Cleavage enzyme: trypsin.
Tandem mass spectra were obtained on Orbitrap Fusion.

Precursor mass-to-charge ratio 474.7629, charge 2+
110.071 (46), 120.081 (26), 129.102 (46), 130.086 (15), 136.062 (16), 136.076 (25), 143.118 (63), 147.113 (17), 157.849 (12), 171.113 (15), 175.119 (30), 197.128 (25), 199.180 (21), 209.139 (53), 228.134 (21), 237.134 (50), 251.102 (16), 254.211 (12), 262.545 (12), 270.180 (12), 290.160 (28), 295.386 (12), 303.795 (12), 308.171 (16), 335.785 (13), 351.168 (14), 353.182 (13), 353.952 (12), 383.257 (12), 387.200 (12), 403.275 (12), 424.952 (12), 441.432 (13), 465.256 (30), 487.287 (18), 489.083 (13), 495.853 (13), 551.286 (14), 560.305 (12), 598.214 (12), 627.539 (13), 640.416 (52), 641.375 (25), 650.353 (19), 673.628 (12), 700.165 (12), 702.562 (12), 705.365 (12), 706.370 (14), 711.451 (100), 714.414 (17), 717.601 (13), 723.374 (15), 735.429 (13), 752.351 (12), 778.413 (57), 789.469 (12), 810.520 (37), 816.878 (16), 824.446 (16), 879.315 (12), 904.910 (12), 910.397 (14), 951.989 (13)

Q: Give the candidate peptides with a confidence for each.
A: AVGAVSLM(+15.99)GK
Confidence: high, 99%

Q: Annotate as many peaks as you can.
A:
129.102,y1-H2O
130.086,y1-NH3
143.118,a2
147.113,y1
171.113,b2
228.134,b3
351.168,y3
487.287,y5-CH4SO
551.286,y5
650.353,y6
714.414,y8-CH4SO
778.413,y8

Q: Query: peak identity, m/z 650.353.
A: m/z 650.353 is identified as y6, representing the last 6 residues (VSLMGK), charge 1+.

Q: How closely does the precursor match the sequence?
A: Error in ppm: +0.3 (calculated m/z 474.7628).

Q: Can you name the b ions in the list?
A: b2 and b3.

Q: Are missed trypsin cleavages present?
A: Zero.